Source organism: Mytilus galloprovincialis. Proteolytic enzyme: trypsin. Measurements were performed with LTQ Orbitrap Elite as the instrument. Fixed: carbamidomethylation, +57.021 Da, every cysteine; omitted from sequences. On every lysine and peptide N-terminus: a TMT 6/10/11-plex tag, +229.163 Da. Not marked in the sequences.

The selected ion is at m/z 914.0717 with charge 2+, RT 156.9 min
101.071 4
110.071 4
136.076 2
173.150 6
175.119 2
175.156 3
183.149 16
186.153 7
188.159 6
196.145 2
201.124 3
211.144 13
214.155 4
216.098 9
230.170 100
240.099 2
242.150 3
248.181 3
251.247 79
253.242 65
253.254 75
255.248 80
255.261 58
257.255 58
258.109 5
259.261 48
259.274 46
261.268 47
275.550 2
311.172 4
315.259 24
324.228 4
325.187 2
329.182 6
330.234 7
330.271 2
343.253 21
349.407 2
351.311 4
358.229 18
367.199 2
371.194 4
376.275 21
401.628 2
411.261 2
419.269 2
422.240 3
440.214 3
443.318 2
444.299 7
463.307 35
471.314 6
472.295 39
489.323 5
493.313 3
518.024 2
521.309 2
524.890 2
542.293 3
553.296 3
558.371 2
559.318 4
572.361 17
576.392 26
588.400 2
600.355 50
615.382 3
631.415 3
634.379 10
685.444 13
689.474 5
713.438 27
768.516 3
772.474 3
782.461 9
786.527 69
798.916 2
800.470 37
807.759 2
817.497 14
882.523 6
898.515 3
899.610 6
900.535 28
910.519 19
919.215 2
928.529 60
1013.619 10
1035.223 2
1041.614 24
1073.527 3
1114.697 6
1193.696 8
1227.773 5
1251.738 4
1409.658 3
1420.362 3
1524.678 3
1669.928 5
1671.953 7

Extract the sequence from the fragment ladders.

At charge 2+, a precursor m/z of 914.0717 gives a neutral mass of 1826.129 Da.

y ions in order from the C-terminus, measured from water plus a proton (19.018):
y1 376.275: +357.257 = K(+229.16)
y2 463.307: +87.032 = S
y3 576.392: +113.085 = L/I
y4 689.474: +113.082 = L/I
y5 786.527: +97.053 = P
y6 899.610: +113.083 = L/I
y8 1114.697: +215.087 = a gap, perhaps N + T, or Q + S
Spacing between the final y ion and MH+: 712.44 = a gap, left open

For the b series, read from the N-terminus and start from a proton (1.007):
b1 343.253: +342.246 = L/I with the terminal +229.16
b2 472.295: +129.042 = E
b3 600.355: +128.060 = Q
b4 713.438: +113.083 = L/I
b5 800.470: +87.032 = S
b6 928.529: +128.059 = Q
b7 1041.614: +113.085 = L/I
b9 1251.738: +210.124 = a gap, perhaps L/I + P
What is left from the last b ion to MH+ less water: 557.39 = a gap, left open

Result: LEQLSQIPIISK, 1826.128 Da (calculated). The masses do not tell L from I, so that choice is not read from the ladders.

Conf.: high
What each peak is:
ion	m/z
immonium Q	101.071
intact tag	230.170
QLS-H2O internal	311.172
a1	315.259
IPI internal	324.228
QLS internal	329.182
b1	343.253
EQL internal	371.194
y1	376.275
PIIS internal	411.261
a2	444.299
y2	463.307
b2	472.295
a3	572.361
y3	576.392
b3	600.355
a4	685.444
y4	689.474
b4	713.438
y5-H2O	768.516
a5	772.474
b5-H2O	782.461
y5	786.527
b5	800.470
y6	899.610
a6	900.535
b6-H2O	910.519
b6	928.529
a7	1013.619
b7	1041.614
y8	1114.697
b9	1251.738